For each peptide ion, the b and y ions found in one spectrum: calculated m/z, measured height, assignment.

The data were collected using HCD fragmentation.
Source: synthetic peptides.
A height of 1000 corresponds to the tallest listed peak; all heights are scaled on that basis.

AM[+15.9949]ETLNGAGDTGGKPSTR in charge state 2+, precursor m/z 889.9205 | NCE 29
[175.119, 70] y1;[219.080, 186] b2;[348.122, 140] b3;[363.199, 47] y3;
[449.170, 233] b4;[460.251, 1000] y4;[562.254, 70] b5;[609.297, 70] y13^2;
[665.839, 140] y14^2;[676.297, 70] b6;[702.389, 186] y7;[780.884, 209] y16^2;
[803.437, 535] y8;[918.464, 70] y9;[975.485, 674] y10;[1046.522, 233] y11;
[1103.544, 604] y12;[1217.587, 860] y13;[1330.671, 326] y14;[1431.719, 209] y15;
[1560.761, 93] y16

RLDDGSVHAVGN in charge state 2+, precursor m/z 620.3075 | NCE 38
[133.061, 30] y1;[190.082, 80] y2;[289.151, 20] y3;[385.219, 40] b3;
[440.717, 1000] b8^2;[476.236, 330] b9^2;[497.247, 20] y5;[500.246, 90] b4;
[525.770, 30] b10^2;[554.281, 10] b11^2;[644.300, 70] b6;[743.368, 450] b7;
[880.427, 30] b8;[951.464, 10] b9

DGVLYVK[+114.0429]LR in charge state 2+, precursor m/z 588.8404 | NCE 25
[173.056, 40] b2;[175.119, 60] y1;[272.124, 730] b3;[288.203, 80] y2;
[315.208, 10] y4^2;[385.208, 220] b4;[396.740, 50] y5^2;[453.282, 290] y6^2;
[502.816, 30] y7^2;[530.341, 300] y3;[548.271, 130] b5;[629.409, 570] y4;
[647.340, 50] b6;[792.473, 1000] y5;[889.478, 20] b7;[905.557, 690] y6;
[1002.562, 20] b8

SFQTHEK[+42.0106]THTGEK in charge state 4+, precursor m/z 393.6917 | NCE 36
[147.113, 820] y1;[167.092, 240] y3^2;[235.108, 150] b2;[276.155, 90] y2;
[286.145, 70] y5^2;[333.177, 600] y3;[336.669, 30] y6^2;[370.184, 260] y9^3;
[380.181, 30] b9^3;[403.867, 30] y10^3;[434.225, 1000] y4;[501.238, 100] b8^2;
[554.773, 400] y9^2;[571.283, 370] y5;[605.297, 80] y10^2;[672.331, 300] y6;
[842.437, 210] y7;[971.479, 320] y8

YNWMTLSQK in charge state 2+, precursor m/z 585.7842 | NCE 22
[147.113, 50] y1;[275.171, 30] y2;[278.114, 690] b2;[362.203, 190] y3;
[447.231, 130] y7^2;[464.193, 260] b3;[475.287, 110] y4;[504.253, 60] y8^2;
[576.335, 430] y5;[595.233, 50] b4;[696.281, 30] b5;[707.376, 480] y6;
[809.365, 10] b6;[893.455, 1000] y7;[1007.498, 140] y8

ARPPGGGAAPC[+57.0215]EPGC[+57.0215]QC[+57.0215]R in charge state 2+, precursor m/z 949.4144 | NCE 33
[175.119, 130] y1;[228.146, 340] b2;[664.353, 40] b8;[735.390, 220] b9;
[777.313, 610] y6;[787.319, 80] y15^2;[835.845, 1000] y16^2;[906.356, 50] y7;
[992.473, 50] b11;[1121.516, 570] b12;[1163.439, 250] y9;[1234.476, 60] y10;
[1305.513, 40] y11;[1419.556, 60] y13;[1476.578, 50] y14;[1563.679, 60] b16;
[1573.630, 90] y15;[1670.683, 450] y16

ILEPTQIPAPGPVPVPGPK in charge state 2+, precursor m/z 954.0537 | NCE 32
[227.175, 90] b2;[244.166, 20] y2;[356.218, 40] b3;[398.240, 250] y4;
[472.782, 40] y10^2;[556.827, 20] y12^2;[594.361, 180] y6;[682.377, 160] b6;
[776.448, 40] y16^2;[790.482, 30] y8;[795.461, 130] b7;[847.504, 20] y9;
[944.556, 310] y10;[1015.594, 40] y11;[1112.646, 1000] y12;[1225.730, 60] y13;
[1551.889, 20] y16

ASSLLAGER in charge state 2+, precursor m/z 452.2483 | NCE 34
[159.076, 150] b2;[175.119, 250] y1;[246.108, 60] b3;[273.156, 20] y5^2;
[359.193, 20] b4;[361.183, 190] y3;[432.220, 660] y4;[545.304, 1000] y5;
[658.388, 230] y6;[745.420, 320] y7;[832.452, 70] y8

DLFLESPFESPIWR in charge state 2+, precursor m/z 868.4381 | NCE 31
[175.119, 160] y1;[229.118, 360] b2;[361.198, 40] y2;[376.187, 390] b3;
[489.271, 70] b4;[516.269, 50] y8^2;[571.335, 120] y4;[618.313, 40] b5;
[658.367, 290] y5;[787.410, 80] y6;[934.478, 60] y7;[1031.531, 1000] y8;
[1118.563, 440] y9;[1247.605, 250] y10;[1360.690, 120] y11

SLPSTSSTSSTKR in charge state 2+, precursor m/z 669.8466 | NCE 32
[175.119, 20] y1;[201.123, 40] b2;[477.746, 40] y9^2;[491.294, 10] y4;
[521.262, 40] y10^2;[569.789, 1000] y11^2;[578.326, 30] y5;[626.331, 10] y12^2;
[679.373, 40] y6;[766.405, 70] y7;[853.437, 90] y8;[954.485, 90] y9;
[1041.517, 90] y10;[1138.570, 150] y11

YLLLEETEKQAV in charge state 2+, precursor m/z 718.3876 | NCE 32
[118.086, 70] y1;[189.123, 90] y2;[277.155, 1000] b2;[317.182, 30] y3;
[390.239, 360] b3;[445.277, 140] y4;[503.323, 30] b4;[574.320, 50] y5;
[624.330, 10] b10^2;[632.365, 30] b5;[675.367, 80] y6;[761.408, 20] b6;
[804.410, 80] y7;[862.456, 10] b7;[933.452, 150] y8;[991.498, 20] b8;
[1046.536, 130] y9;[1119.593, 20] b9;[1159.620, 90] y10;[1247.652, 30] b10;
[1318.689, 10] b11

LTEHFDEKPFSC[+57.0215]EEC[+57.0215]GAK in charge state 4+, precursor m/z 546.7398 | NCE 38
[147.113, 520] y1;[215.139, 90] b2;[218.150, 210] y2;[275.171, 550] y3;
[435.202, 890] y4;[481.241, 100] b4;[564.245, 560] y5;[592.739, 300] y10^2;
[614.259, 390] y15^3;[628.309, 40] b5;[656.787, 170] y11^2;[693.287, 430] y6;
[721.308, 50] y12^2;[743.336, 130] b6;[778.821, 90] y13^2;[852.356, 180] y14^2;
[853.318, 450] y7;[872.378, 150] b7;[920.885, 30] y15^2;[940.350, 990] y8;
[1000.473, 40] b8;[1087.418, 390] y9;[1184.471, 1000] y10

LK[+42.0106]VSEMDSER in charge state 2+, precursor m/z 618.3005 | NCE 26
[175.119, 20] y1;[284.197, 670] b2;[383.265, 180] b3;[391.194, 60] y3;
[470.297, 10] b4;[506.221, 40] y4;[561.758, 120] y9^2;[637.261, 90] y5;
[766.304, 80] y6;[853.336, 640] y7;[952.404, 1000] y8;[1122.510, 40] y9